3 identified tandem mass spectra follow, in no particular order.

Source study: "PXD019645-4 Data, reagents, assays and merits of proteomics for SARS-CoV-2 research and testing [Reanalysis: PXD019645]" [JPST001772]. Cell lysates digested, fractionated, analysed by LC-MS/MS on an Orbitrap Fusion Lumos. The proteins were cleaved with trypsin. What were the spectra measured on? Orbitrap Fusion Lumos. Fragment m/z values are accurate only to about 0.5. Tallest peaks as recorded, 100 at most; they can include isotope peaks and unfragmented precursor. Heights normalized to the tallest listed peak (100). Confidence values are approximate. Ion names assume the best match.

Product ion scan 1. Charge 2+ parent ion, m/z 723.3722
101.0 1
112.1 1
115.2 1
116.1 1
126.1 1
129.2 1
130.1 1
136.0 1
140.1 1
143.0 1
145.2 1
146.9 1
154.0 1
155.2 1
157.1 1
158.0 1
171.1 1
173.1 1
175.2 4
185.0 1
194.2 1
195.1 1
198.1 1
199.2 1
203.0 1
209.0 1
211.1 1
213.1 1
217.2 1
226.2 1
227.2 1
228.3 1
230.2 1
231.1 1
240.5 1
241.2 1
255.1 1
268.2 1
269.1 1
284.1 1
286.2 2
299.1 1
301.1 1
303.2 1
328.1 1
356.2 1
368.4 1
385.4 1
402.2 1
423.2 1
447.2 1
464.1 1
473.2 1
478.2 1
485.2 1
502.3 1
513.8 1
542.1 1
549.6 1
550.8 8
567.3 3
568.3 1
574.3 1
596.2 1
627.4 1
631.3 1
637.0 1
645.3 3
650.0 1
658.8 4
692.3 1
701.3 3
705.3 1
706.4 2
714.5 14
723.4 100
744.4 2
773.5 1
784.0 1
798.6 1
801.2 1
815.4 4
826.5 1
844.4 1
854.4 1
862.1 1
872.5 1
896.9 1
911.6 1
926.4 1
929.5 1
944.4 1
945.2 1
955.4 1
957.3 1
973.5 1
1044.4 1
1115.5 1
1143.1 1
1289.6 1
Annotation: y1 +R 175.2, y2 +Q 303.2, y3 +V 402.2, y4 +A 473.2, y5 +T 574.3, y6 +A 645.3, y7 +V 744.4, y8 +A 815.4, y9 +E 944.4, y10^2 +R 550.8, y12^2 +TD 658.8, b4 502.3, b5 +E 631.3, b7 +AV 801.2, b8 +A 872.5, y1-18 157.1, y1-17 158.0, y2-17 286.2, y6-18 627.4, y9-18 926.4, b3-18 328.1, b4-17 485.2, b8-18 854.4, b9-18 955.4, a2 203.0, a8 844.4, parent-18^2 714.5
Assignment: ETDREAVATAVQR (confidence 0.99)
Mods: none

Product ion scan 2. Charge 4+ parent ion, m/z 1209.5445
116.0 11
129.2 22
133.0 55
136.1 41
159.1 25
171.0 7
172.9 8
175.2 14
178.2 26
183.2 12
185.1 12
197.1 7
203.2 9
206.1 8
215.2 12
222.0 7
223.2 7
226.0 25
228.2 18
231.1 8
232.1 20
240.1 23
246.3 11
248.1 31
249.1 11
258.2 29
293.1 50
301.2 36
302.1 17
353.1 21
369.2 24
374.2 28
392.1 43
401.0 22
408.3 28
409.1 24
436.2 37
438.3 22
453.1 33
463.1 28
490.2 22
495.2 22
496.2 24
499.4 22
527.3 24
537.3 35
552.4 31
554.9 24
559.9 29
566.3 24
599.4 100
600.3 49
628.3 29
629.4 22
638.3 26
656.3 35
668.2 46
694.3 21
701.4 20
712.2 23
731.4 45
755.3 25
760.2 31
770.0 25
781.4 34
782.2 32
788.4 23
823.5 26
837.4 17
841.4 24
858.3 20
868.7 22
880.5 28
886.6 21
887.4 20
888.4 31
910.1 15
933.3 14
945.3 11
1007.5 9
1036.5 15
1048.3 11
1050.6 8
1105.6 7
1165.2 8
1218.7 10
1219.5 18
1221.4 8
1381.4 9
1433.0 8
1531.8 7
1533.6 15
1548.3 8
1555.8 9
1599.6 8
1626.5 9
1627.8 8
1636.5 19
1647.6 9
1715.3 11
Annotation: y1 +R 175.2, y4 +QAY 537.3, y5 +M 668.2, y6 +L 781.4, y7 +V 880.5, y10 +GPA 1105.6, y11 +L 1218.7, y15^2 841.4, y26^2 1555.8, b2 +EK 258.2, b6 656.3, b9^2 +YEC[Carbamidomethyl] 554.9, b2-18 240.1, b6-18 638.3, immonium Y 136.1, immonium W 159.1
Assignment: EKLDGLYEC[Carbamidomethyl]ILC[Carbamidomethyl]AC[Carbamidomethyl]C[Carbamidomethyl]STSC[Carbamidomethyl]PSYWWNGDKYLGPAVLMQAYR (confidence 0.90)
Mods: carbamidomethylation on C9, carbamidomethylation on C12, carbamidomethylation on C14, carbamidomethylation on C15 and carbamidomethylation on C19

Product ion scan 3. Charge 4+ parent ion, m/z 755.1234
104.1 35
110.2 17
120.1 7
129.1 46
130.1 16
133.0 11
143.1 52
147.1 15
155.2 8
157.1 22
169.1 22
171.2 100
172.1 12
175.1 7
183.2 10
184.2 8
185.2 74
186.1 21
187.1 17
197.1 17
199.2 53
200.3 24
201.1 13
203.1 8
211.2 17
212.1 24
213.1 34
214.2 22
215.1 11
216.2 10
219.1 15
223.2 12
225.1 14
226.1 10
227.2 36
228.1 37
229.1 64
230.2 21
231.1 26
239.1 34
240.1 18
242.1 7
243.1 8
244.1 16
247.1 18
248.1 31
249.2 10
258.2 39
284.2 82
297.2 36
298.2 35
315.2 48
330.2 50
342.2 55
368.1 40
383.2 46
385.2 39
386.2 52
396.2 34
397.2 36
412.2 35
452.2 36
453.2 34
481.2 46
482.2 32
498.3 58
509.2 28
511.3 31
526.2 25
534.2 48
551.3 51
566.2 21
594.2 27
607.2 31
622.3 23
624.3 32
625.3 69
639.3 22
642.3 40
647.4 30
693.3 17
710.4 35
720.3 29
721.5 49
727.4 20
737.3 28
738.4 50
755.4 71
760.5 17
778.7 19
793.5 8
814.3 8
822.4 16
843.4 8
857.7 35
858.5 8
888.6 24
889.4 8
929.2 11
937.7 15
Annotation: y1 +K 147.1, y2 +T 248.1, y6 534.2, y7 +L 647.4, y8 +L 760.5, y9 +K 888.6, y15^2 778.7, y17^2 +GT 857.7, y18^2 +C[Carbamidomethyl] 937.7, b2 +VA 171.2, b3 +I 284.2, b4 +L 397.2, y1-18 129.1, y2-17 231.1, a2 143.1, immonium M 104.1, immonium H 110.2, y9 iso1 889.4
Assignment: VAILVDDMADTC[Carbamidomethyl]GTIC[Carbamidomethyl]HAADKLLSAGATK (confidence 0.99)
Mods: carbamidomethylation on C12 and carbamidomethylation on C16